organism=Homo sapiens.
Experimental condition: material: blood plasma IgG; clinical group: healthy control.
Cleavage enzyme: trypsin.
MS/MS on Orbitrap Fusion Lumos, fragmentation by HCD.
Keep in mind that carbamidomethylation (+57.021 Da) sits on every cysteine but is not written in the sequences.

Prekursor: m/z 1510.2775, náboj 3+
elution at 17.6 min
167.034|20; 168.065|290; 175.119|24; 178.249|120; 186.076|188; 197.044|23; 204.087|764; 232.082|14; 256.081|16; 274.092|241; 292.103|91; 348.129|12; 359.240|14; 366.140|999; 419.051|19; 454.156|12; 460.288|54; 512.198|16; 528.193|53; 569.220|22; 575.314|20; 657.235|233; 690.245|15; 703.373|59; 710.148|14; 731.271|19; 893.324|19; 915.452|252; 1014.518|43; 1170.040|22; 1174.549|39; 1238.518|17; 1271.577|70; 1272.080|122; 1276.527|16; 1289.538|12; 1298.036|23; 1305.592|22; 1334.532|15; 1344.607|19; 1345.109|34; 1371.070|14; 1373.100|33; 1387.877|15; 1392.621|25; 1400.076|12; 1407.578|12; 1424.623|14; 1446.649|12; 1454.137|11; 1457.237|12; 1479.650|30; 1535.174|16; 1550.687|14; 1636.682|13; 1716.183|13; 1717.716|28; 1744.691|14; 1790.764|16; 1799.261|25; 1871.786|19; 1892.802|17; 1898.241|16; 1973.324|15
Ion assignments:
168.065  HexNAc-2H2O oxonium
175.119  y1
186.076  HexNAc-H2O oxonium
204.087  HexNAc oxonium
359.240  y3
366.140  HexHexNAc oxonium
460.288  y4
528.193  Hex2HexNAc oxonium
575.314  y5
703.373  y6
915.452  y8
1014.518  y9
1170.040  Y0^2
1174.549  y10
1271.577  Y1^2
1272.080  Y1^2 iso1
1305.592  y11
1392.621  y12
1424.623  b13
1454.137  Y3^2
1479.650  y13
1535.174  Y4^2
1550.687  y14
ID: GLTFQQNASSMCVPDQDTAIR, glycosylated (about 2189 Da of glycan, composition uncertain), taking the precursor as the M+1 isotope peak
Assignment confidence: 0.90
Other possibilities: none close